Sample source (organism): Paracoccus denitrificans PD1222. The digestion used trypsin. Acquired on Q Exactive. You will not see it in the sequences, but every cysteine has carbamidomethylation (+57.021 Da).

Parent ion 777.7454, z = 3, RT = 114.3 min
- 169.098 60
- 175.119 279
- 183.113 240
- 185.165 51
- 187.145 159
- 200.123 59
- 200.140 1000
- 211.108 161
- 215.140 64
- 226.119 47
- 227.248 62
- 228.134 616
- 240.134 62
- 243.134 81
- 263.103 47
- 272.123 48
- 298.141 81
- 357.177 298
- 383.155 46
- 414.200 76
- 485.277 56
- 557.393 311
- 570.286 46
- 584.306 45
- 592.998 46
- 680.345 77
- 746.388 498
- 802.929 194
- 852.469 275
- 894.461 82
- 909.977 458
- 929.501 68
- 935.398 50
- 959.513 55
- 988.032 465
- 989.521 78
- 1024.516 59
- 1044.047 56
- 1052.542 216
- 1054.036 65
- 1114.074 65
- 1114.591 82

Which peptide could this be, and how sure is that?
NLEGVDVLPSMGANVYDILRR (99%)

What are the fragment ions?
175.119 [y_1], 200.140 [a_2], 211.108 [b_2-NH3], 215.140 [int(LE-CO)], 228.134 [b_2], 243.134 [int(LE)], 272.123 [int(GVD)], 357.177 [b_3], 414.200 [b_4], 557.393 [y_4], 746.388 [y_13++], 802.929 [y_14++], 852.469 [y_15++], 909.977 [y_16++], 959.513 [y_17++], 988.032 [y_18++], 1024.516 [b_10], 1044.047 [y_19-NH3++], 1052.542 [y_19++]

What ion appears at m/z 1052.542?
m/z 1052.542 represents y_19++, namely the last 19 residues (EGVDVLPSMGANVYDILRR), charge 2+.

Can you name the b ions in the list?
b2, b3, b4 and b10.

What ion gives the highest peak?
Peak m/z 200.140 -> a_2: the first 2 residues (NL), charge 1+, minus CO.

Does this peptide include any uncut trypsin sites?
Missed cleavages: 1; C-terminal to R20.